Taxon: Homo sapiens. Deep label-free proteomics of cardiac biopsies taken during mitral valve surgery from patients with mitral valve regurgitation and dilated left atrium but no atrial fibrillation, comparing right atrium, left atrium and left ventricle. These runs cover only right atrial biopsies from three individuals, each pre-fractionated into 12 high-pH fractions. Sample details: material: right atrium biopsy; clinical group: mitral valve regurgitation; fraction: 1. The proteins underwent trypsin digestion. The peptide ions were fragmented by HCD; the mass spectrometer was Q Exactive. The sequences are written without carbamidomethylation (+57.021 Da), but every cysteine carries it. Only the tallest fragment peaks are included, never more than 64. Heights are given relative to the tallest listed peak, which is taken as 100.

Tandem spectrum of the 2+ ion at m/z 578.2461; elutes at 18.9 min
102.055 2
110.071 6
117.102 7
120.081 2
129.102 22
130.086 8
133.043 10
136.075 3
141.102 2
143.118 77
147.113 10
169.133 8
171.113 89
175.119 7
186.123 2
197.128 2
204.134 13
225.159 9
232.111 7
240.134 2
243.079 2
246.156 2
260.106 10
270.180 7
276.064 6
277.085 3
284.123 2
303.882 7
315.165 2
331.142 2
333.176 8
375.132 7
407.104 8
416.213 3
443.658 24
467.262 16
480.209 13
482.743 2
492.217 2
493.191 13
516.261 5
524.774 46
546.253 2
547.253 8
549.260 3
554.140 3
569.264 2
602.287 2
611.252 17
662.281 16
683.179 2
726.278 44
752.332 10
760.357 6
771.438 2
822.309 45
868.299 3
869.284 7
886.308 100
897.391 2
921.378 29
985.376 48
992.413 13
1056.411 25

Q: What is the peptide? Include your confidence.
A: VAVCDMM[Oxidation]EGK
Estimated confidence: good
Could also be: none

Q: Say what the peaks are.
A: immonium E at 102.055, y_1-H2O at 129.102, y_1-NH3 at 130.086, immonium C(cam) at 133.043, a_2 at 143.118, y_1 at 147.113, b_2 at 171.113, y_2-H2O at 186.123, y_2 at 204.134, internal VC-CO at 232.111, internal VC at 260.106, b_3 at 270.180, internal CD at 276.064, internal M[Oxidation]E at 277.085, y_3-H2O at 315.165, internal AVC at 331.142, y_3 at 333.176, internal VCD at 375.132, internal CDM at 407.104, y_4-CH4SO at 416.213, y_7(2+) at 443.658, y_4 at 480.209, y_8(2+) at 493.191, y_5-CH4SO at 547.253, internal CDMM[Oxidation] at 554.140, y_5 at 611.252, y_6-CH4SO at 662.281, y_6 at 726.278, y_7-CH4SO at 822.309, y_7-H2O at 868.299, y_7-NH3 at 869.284, y_7 at 886.308, y_8-CH4SO at 921.378, y_8 at 985.376, y_9-CH4SO at 992.413, y_9 at 1056.411

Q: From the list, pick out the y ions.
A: y1, y2, y3, y4, y5, y6, y7, y8 and y9.

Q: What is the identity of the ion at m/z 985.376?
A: The peak at m/z 985.376 is the ion y_8, which here means the last 8 residues (VCDMMEGK), charge 1+.

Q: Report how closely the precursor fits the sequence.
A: The mass error is +0.6 ppm, as the calculated m/z is 578.2458.